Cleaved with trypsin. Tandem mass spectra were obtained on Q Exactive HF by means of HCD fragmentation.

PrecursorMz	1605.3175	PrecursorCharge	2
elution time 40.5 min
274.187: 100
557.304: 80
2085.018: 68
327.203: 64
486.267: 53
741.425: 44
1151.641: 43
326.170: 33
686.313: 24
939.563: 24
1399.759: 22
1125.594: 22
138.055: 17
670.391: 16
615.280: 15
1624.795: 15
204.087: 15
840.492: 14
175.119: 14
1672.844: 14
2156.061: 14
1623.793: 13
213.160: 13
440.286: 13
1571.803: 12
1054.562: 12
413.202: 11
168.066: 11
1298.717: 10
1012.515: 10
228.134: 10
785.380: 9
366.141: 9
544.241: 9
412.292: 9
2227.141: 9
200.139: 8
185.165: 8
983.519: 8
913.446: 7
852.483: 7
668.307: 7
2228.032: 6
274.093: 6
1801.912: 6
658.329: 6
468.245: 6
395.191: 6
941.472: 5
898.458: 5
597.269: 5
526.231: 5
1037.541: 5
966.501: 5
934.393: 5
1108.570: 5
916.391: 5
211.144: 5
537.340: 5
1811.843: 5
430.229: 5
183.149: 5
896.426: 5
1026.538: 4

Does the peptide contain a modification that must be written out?
No.

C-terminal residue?
R, arginine.

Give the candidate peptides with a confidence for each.
VINLPLDSMAAPWETGDTFPDVVAIAPDVR
ID confidence: high, 99%

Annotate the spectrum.
175.119 y1
183.149 internal-LP-CO
185.165 a2
200.139 internal-IN-CO
211.144 internal-LP
213.160 b2
228.134 internal-IN
274.187 y2
326.170 internal-PLD
327.203 b3
412.292 a4
413.202 internal-PLDS
440.286 b4
486.267 y4
537.340 b5
544.241 internal-PLDSM
557.304 y5
615.280 internal-PLDSMA
670.391 y6
741.425 y7
840.492 y8
852.483 b8
939.563 y9
966.501 b9-NH3
983.519 b9
1037.541 b10-NH3
1054.562 b10
1108.570 b11-NH3
1125.594 b11
1151.641 y11
1298.717 y12
1399.759 y13
1571.803 y15
1672.844 y16
1801.912 y17
2085.018 y19

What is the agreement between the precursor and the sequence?
Computed m/z 1605.3130, giving +2.8 ppm error.

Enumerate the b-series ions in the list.
b2, b3, b4, b5, b8, b9, b10 and b11.

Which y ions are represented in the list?
y1, y2, y4, y5, y6, y7, y8, y9, y11, y12, y13, y15, y16, y17 and y19.

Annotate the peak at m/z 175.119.
m/z 175.119 is y1: the last residue (R), charge 1+.